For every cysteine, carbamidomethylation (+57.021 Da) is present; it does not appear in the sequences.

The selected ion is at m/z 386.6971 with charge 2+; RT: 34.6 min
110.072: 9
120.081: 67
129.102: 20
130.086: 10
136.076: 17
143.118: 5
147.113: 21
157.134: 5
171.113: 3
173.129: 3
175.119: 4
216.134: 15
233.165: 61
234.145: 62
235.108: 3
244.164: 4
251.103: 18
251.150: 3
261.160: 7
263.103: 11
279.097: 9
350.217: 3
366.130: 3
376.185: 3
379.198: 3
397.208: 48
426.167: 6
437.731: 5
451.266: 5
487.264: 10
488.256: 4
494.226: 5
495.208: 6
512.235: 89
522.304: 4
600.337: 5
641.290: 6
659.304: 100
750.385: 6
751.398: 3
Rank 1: LFDYSK - 0.99
Modified residues: none; Precursor mass error: -0.9 ppm; Backbone bonds with an ion: 5 of 5; Order not fixed by the main ion series: none
Identified fragments: [(147.113, "y1"), (234.145, "y2"), (397.208, "y3"), (512.235, "y4"), (659.304, "y5"), (261.160, "b2"), (376.185, "b3"), (129.102, "y1-H2O"), (130.086, "y1-NH3"), (216.134, "y2-H2O"), (379.198, "y3-H2O"), (494.226, "y4-H2O"), (495.208, "y4-NH3"), (641.290, "y5-H2O"), (233.165, "a2"), (235.108, "int(FD-CO)"), (251.103, "int(YS)"), (263.103, "int(FD)"), (279.097, "int(DY)"), (366.130, "int(DYS)"), (426.167, "int(FDY)"), (120.081, "imm F"), (136.076, "imm Y")]

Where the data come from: The sample was obtained from Homo sapiens. Digestion protease: trypsin. The experiment used HCD for fragmentation.